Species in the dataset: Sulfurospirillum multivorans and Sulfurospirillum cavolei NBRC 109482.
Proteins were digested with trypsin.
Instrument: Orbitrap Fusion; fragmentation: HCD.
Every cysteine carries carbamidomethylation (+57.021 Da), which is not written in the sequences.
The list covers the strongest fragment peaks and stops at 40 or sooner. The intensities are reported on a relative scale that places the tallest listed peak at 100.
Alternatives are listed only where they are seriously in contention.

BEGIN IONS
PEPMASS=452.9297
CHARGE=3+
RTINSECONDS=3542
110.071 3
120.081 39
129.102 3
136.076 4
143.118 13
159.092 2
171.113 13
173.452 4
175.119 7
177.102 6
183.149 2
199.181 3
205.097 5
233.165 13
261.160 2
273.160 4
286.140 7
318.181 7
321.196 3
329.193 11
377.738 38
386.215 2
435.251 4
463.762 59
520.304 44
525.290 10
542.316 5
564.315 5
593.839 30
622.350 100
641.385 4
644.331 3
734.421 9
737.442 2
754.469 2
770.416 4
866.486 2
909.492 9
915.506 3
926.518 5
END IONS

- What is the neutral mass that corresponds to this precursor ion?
  By the relation M = (m/z − 1.00728) × 3, M is 1355.767 Da.

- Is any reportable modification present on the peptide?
  No.

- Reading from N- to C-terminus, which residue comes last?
  R, that is, arginine.

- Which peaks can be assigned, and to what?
  175.119 [y1 +R], 329.193 [y3 +PG], 542.316 [y5 +GR], 641.385 [y6 +V], 321.196 [y6^2], 754.469 [y7 +I], 377.738 [y7^2], 435.251 [y8^2 +D], 926.518 [y9 +G], 463.762 [y9^2], 520.304 [y10^2 +I], 593.839 [y11^2 +F], 622.350 [y12^2 +G], 171.113 [b2 +IG], 318.181 [b3 +F], 525.290 [y5-NH3], 737.442 [y7-NH3], 909.492 [y9-NH3], 143.118 [a2], 177.102 [int(GF-CO)], 205.097 [int(GF)], 233.165 [int(FI-CO)], 261.160 [int(FI)], 286.140 [int(IGD)], 120.081 [imm(F)]

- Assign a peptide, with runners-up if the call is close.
  1. IGFIGDIVGRPGR (99%)

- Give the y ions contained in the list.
  y1, y3, y5, y6, y7, y8, y9, y10, y11 and y12.